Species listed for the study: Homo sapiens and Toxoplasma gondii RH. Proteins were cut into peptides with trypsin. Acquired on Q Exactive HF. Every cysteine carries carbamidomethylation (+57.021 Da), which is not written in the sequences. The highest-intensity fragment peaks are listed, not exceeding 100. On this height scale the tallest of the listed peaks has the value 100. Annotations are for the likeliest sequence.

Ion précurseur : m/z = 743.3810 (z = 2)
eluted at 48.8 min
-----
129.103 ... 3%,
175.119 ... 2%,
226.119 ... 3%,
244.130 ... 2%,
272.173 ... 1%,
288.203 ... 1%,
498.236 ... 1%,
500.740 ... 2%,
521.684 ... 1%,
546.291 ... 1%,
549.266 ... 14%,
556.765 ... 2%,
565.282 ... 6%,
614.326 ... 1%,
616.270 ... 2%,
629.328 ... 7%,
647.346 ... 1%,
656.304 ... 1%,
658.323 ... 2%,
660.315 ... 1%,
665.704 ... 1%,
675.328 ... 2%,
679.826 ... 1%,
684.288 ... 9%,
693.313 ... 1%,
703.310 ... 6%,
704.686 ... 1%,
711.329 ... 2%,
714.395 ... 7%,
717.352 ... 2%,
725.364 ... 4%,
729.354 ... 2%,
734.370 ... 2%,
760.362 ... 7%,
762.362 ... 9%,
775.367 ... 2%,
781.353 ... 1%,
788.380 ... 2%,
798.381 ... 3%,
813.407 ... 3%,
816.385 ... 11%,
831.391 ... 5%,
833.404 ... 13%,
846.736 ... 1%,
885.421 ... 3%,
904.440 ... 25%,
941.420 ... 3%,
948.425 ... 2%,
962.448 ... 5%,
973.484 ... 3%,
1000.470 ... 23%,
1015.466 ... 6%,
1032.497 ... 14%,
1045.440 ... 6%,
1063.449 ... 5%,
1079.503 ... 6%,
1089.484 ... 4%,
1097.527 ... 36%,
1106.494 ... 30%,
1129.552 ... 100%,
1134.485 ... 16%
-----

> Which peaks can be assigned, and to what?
[(175.12, "y(1)"), (226.12, "internal-PQ"), (244.13, "internal-DK"), (288.20, "y(2)"), (546.29, "y(4)"), (556.77, "y(10)-NH3(2+)"), (565.28, "y(10)(2+)"), (629.33, "y(11)(2+)"), (675.33, "y(5)"), (734.37, "parent-H2O(2+)"), (762.36, "y(6)"), (816.39, "y(7)-NH3"), (833.40, "y(7)"), (904.44, "y(8)"), (1015.47, "y(9)-NH3"), (1032.50, "y(9)"), (1129.55, "y(10)")]

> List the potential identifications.
#1 IDKPQAASEEELR [high, 99%]

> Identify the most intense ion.
The peak at m/z 1129.552 is assigned to y(10), which represents the last 10 residues (PQAASEEELR), charge 1+.

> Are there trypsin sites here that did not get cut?
Zero missed sites.